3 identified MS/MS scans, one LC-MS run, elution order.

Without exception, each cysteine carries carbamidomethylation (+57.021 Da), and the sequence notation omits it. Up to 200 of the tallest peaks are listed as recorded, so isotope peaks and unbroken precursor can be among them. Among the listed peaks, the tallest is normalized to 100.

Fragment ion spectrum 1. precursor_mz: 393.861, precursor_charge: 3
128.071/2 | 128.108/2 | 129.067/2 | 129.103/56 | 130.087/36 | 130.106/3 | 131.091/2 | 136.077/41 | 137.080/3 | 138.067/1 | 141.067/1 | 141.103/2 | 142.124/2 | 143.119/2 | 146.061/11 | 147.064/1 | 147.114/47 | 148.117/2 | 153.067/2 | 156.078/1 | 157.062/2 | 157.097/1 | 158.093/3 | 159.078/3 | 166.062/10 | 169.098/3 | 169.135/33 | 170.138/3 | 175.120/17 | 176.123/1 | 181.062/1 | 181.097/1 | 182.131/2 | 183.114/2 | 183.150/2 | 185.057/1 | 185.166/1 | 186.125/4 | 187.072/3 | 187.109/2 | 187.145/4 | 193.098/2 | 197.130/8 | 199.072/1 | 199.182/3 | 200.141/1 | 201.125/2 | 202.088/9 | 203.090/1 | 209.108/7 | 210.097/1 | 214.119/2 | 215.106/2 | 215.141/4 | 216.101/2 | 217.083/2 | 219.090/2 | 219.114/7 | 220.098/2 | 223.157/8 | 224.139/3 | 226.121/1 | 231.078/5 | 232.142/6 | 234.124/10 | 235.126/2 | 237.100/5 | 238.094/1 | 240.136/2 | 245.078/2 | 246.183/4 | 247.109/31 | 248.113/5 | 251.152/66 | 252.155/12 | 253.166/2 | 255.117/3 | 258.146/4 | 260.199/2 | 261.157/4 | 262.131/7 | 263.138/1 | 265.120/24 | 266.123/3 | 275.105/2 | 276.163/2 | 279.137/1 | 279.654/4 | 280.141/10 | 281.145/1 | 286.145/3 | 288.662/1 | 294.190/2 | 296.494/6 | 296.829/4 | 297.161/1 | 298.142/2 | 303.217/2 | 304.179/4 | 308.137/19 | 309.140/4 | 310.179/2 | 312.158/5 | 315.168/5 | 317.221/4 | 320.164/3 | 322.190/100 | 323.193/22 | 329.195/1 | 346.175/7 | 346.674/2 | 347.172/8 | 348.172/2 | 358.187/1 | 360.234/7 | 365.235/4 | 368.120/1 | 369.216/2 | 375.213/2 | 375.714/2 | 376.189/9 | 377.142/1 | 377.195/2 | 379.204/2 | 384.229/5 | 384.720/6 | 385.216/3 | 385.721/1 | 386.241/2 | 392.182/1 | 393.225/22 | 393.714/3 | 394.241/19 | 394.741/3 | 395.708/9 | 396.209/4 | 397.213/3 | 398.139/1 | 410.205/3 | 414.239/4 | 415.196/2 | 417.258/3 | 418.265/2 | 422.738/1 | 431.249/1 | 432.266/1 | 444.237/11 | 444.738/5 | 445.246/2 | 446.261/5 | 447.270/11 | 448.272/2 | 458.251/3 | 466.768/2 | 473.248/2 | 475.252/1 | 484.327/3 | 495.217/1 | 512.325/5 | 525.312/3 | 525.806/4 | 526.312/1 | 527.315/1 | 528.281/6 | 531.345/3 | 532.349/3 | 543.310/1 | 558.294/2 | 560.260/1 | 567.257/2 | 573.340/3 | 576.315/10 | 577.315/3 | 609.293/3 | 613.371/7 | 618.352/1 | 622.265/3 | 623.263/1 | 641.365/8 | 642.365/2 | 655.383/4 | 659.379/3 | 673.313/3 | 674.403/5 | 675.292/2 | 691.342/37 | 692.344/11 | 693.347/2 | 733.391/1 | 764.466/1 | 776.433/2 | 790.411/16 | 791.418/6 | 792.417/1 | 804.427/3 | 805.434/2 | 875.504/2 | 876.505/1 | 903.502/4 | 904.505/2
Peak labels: 136.077 = imm Y | 137.080 = imm Y isotope | 158.093 = y1-NH3 | 175.120 = y1 | 176.123 = y1 isotope | 224.139 = y4++ | 265.120 = a2 | 266.123 = a2 isotope | 275.105 = b2-H2O | 279.654 = y5-H2O++ | 288.662 = y5++ | 296.494 = y8+++ | 296.829 = y8+++ isotope | 297.161 = y8+++ 2nd isotope | 303.217 = y2 | 312.158 = int PVD | 346.175 = y6++ | 346.674 = y6++ isotope | 360.234 = y3 | 395.708 = y7++ | 396.209 = y7++ isotope | 444.237 = y8++ | 444.738 = y8++ isotope | 447.270 = y4 | 448.272 = y4 isotope | 576.315 = y5 | 577.315 = y5 isotope | 691.342 = y6 | 692.344 = y6 isotope | 693.347 = y6 2nd isotope | 790.411 = y7 | 791.418 = y7 isotope | 792.417 = y7 2nd isotope
Putative IDs:
#1 EYPVDESGKR - 99%
Modified residues: none
Cleavages seen: 8 of 9

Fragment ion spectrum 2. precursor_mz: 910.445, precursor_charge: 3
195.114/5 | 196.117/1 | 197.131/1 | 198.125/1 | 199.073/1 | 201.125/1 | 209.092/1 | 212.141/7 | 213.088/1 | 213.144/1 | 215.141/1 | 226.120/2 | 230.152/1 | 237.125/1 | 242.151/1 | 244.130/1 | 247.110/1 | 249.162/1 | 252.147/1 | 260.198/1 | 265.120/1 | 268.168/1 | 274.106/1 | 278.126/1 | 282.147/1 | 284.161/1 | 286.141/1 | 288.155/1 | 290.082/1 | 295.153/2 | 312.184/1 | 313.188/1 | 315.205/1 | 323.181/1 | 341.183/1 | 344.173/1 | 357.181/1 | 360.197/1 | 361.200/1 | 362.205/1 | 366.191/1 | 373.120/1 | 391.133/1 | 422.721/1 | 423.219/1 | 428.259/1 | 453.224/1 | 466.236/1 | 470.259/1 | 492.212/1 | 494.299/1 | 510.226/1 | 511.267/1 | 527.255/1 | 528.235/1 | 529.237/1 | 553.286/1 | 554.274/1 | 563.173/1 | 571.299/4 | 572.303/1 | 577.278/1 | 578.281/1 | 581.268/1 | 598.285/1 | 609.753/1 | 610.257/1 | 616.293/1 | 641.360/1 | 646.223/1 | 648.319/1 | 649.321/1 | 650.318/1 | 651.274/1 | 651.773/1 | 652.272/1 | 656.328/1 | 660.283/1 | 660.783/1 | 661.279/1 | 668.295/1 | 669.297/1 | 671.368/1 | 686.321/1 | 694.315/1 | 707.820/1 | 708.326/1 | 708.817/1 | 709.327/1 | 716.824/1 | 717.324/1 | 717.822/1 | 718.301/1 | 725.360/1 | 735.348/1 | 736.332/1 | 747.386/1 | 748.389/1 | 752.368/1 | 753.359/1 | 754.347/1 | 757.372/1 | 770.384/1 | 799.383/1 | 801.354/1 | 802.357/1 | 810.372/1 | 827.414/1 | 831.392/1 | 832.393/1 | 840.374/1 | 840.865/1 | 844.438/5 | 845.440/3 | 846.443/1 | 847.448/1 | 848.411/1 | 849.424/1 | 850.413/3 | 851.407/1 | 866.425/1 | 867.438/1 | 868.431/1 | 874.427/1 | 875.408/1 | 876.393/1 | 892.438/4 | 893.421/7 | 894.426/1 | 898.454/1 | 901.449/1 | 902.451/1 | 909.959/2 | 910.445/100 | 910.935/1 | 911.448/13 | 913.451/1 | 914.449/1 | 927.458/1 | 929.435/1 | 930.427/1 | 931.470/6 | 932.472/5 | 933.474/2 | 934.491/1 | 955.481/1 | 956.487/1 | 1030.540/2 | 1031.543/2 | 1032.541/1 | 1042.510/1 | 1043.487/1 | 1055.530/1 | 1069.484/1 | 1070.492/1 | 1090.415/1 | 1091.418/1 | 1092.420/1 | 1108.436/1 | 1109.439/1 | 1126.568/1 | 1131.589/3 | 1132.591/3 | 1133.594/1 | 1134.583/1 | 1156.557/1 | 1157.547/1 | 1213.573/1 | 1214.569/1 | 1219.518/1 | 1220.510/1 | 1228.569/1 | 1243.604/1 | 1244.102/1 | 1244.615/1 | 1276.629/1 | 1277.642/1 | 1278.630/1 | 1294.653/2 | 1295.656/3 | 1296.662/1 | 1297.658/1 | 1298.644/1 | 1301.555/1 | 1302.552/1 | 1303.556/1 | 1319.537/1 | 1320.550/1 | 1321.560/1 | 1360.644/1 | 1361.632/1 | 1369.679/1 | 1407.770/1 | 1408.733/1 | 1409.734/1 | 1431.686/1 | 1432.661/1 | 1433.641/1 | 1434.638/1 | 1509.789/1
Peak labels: 226.120 = b2-H2O | 244.130 = b2 | 260.198 = y2 | 341.183 = b3 | 494.299 = y4 | 598.285 = y11-H2O++ | 898.454 = y7 | 910.445 = prec+++ | 955.481 = y8 | 956.487 = y8 isotope | 1042.510 = y9 | 1156.557 = y10 | 1213.573 = y11 | 1214.569 = y11 isotope | 1243.604 = y22++ | 1244.102 = y22++ isotope | 1244.615 = y22++ 2nd isotope | 1298.644 = b11 | 1360.644 = y12 | 1369.679 = b12 | 1431.686 = y13
Putative IDs:
#1 DKPTTKPICEQAFGNSGPCFAYIK - 90%
Modified residues: only the fixed ones
Cleavages seen: 11 of 23

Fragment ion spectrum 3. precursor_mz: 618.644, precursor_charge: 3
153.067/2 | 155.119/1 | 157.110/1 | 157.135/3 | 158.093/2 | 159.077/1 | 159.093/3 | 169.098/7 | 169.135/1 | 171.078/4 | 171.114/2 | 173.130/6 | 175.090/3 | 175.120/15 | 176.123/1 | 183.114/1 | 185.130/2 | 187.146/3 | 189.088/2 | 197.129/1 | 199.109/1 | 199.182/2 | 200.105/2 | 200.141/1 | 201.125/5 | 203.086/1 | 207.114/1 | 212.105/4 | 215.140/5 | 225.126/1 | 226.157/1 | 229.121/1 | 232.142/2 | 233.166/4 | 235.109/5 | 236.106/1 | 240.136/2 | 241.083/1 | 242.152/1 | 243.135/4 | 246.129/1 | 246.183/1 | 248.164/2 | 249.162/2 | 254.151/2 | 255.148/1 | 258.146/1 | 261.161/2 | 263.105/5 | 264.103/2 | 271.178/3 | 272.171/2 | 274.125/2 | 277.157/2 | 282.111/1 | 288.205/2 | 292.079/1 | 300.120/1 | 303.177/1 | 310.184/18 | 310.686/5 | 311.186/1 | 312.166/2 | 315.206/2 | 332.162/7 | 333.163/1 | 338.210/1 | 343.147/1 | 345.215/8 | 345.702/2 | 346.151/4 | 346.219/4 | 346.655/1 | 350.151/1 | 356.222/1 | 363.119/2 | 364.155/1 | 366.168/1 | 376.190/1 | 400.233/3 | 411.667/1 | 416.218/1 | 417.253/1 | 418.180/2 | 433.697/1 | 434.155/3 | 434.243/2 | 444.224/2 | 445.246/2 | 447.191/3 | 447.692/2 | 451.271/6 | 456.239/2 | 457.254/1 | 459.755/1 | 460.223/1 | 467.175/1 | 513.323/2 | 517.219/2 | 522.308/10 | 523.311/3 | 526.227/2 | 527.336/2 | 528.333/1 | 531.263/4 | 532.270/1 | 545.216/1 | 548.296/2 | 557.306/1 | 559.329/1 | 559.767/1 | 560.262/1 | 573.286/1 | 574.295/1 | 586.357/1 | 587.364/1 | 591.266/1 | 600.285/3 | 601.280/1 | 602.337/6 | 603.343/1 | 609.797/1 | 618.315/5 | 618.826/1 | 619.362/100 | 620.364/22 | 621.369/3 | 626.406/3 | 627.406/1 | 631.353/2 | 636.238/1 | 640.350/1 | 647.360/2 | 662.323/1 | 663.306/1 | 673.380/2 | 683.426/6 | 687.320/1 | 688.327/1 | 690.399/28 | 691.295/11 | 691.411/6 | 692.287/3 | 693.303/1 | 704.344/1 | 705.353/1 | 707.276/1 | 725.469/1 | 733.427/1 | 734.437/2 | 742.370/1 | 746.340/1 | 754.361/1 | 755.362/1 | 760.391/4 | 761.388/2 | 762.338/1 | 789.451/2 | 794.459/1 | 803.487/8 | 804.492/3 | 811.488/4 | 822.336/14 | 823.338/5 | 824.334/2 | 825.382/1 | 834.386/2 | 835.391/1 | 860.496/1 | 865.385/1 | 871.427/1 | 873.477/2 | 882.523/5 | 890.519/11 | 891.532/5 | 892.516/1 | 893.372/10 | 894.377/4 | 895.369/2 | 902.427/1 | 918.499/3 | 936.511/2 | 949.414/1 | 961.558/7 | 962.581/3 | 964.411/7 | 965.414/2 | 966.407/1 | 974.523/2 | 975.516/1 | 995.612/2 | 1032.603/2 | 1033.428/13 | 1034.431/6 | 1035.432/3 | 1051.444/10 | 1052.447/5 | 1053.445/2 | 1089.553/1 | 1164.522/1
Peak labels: 157.110 = y1-H2O | 157.135 = int LA-CO | 158.093 = y1-NH3 | 159.077 = int AS | 169.098 = int AP | 173.130 = int SL-CO | 175.090 = int MA-CO | 175.120 = y1 | 176.123 = y1 isotope | 183.114 = int SL-H2O | 185.130 = int LA | 201.125 = int SL | 203.086 = int MA | 207.114 = int AY-CO | 235.109 = int AY | 240.136 = b2-H2O | 246.129 = int CL-CO | 249.162 = int YL-CO | 258.146 = b2 | 271.178 = y2-NH3 | 274.125 = int CL | 277.157 = int YL | 288.205 = y2 | 292.079 = int CM | 310.184 = y5++ | 310.686 = y5++ isotope | 311.186 = y5++ 2nd isotope | 332.162 = int PAY | 333.163 = int PAY isotope | 345.702 = y6++ | 346.151 = b5++ | 346.655 = b5++ isotope | 363.119 = int CMA | 411.667 = b6++ | 418.180 = b3 | 434.155 = int CLC | 434.243 = y3-NH3 | 445.246 = int PAYL | 447.191 = b7++ | 447.692 = b7++ isotope | 451.271 = y3 | 517.219 = b9-H2O++ | 522.308 = y4 | 523.311 = y4 isotope | 526.227 = b9++ | 531.263 = b4 | 532.270 = b4 isotope | 602.337 = y5-NH3 | 603.343 = y5-NH3 isotope | 690.399 = y6 | 691.295 = b5 | 803.487 = y7 | 804.492 = y7 isotope | 822.336 = b6 | 823.338 = b6 isotope | 824.334 = b6 2nd isotope | 890.519 = y8 | 893.372 = b7 | 894.377 = b7 isotope | 961.558 = y9 | 964.411 = b8 | 965.414 = b8 isotope | 1032.603 = y10 | 1033.428 = b9-H2O | 1034.431 = b9-H2O isotope | 1035.432 = b9-H2O 2nd isotope | 1051.444 = b9 | 1052.447 = b9 isotope | 1053.445 = b9 2nd isotope | 1164.522 = b10
Putative IDs:
#1 KECLCMAASLAPAYLR - 99%
Modified residues: only the fixed ones
Cleavages seen: 14 of 15
Likely interfering peptide: ELLAQGLLPQR [z=2] - 243.135 = b2 | 303.177 = y2 | 356.222 = b3 | 400.233 = y3 | 626.406 = y5 | 683.426 = y6 | 811.488 = y7 | 882.523 = y8 | 995.612 = y9

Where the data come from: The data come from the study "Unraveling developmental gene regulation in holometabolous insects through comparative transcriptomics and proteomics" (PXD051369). The sample originates from Bombyx mori. Conditions of this sample: material: whole animal; time: egg, freshly laid (white); stage: egg. The protein sample was treated with trypsin for digestion. For these measurements the instrument was Orbitrap Exploris 480 and fragmentation was done by HCD.